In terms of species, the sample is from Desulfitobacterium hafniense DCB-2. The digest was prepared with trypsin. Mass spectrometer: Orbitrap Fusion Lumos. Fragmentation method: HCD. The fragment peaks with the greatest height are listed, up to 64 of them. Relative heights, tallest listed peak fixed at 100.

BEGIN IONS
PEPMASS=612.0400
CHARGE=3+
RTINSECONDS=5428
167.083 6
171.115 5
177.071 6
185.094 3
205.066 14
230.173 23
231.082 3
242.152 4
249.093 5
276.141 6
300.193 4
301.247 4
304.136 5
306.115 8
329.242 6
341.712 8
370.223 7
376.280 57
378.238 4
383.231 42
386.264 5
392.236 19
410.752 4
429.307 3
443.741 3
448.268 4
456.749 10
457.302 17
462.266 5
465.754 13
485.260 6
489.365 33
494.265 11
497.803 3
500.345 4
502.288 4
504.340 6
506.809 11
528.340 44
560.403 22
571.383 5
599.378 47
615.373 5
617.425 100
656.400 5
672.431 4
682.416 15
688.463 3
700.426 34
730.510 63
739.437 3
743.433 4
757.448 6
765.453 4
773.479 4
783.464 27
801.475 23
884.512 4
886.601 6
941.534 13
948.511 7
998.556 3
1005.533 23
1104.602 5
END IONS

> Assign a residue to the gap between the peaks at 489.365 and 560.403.
The peaks are 71.038 apart, matching alanine (A) with residue mass 71.037.

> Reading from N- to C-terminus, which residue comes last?
Residue: lysine (K).

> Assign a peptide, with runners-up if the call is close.
[TMT6plex]-VGAAATTM[Oxidation]GVIGAIK[TMT6plex]
Confidence: 0.99

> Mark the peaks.
int(IG) 171.115 | int(M[Oxidation]G-CO) 177.071 | int(M[Oxidation]G) 205.066 | tag ion 230.173 | int(TM[Oxidation]-H2O) 231.082 | int(IGA) 242.152 | int(TM[Oxidation]) 249.093 | a1 301.247 | int(M[Oxidation]GV) 304.136 | int(TM[Oxidation]G) 306.115 | b1 329.242 | y1 376.280 | b2 386.264 | a3 429.307 | b3 457.302 | y2 489.365 | a4 500.345 | b4 528.340 | y3 560.403 | a5 571.383 | b5 599.378 | y4 617.425 | a6 672.431 | b6-H2O 682.416 | b6 700.426 | y5 730.510 | a7 773.479 | b7-H2O 783.464 | b7 801.475 | b8-CH4SO 884.512 | y7 886.601 | b9-CH4SO 941.534 | b8 948.511 | b9 1005.533 | b10 1104.602

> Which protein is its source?
3-chloro-4-hydroxyphenylacetate reductive dehalogenase (cprA, P81594), residues 20 to 34.

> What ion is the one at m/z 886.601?
m/z 886.601 corresponds to y7, i.e. the last 7 residues (GVIGAIK), charge 1+.